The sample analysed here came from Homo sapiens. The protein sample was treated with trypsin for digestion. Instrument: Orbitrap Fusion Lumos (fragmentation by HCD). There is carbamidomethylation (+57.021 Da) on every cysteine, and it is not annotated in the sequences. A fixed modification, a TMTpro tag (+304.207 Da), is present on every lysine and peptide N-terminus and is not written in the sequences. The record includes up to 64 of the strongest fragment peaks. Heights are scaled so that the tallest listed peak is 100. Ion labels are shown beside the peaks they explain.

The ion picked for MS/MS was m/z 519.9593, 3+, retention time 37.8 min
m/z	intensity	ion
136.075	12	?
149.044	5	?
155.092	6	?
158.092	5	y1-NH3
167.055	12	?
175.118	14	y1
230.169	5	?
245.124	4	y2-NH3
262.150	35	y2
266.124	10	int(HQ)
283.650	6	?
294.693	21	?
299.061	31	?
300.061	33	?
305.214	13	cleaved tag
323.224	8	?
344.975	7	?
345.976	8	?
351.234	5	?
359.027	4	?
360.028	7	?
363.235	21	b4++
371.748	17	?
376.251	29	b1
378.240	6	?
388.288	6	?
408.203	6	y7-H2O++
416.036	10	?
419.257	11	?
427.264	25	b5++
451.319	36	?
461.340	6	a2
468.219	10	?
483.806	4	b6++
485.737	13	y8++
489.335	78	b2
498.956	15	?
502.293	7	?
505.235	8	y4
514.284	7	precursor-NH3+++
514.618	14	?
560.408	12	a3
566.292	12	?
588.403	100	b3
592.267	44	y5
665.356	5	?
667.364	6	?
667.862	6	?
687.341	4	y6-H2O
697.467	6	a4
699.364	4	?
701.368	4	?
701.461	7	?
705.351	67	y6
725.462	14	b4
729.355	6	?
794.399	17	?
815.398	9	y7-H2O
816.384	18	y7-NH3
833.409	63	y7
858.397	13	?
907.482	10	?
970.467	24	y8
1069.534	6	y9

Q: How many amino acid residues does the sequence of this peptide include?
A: The peptide has 11 residues.

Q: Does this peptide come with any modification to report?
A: None.

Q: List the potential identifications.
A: ALVHQLSNESR (confidence 99%)

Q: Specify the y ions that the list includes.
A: y1, y2, y4, y5, y6, y7, y8 and y9.

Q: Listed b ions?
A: b1, b2, b3, b4, b5 and b6.

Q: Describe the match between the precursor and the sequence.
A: Expected m/z 519.9605; deviation -2.2 ppm.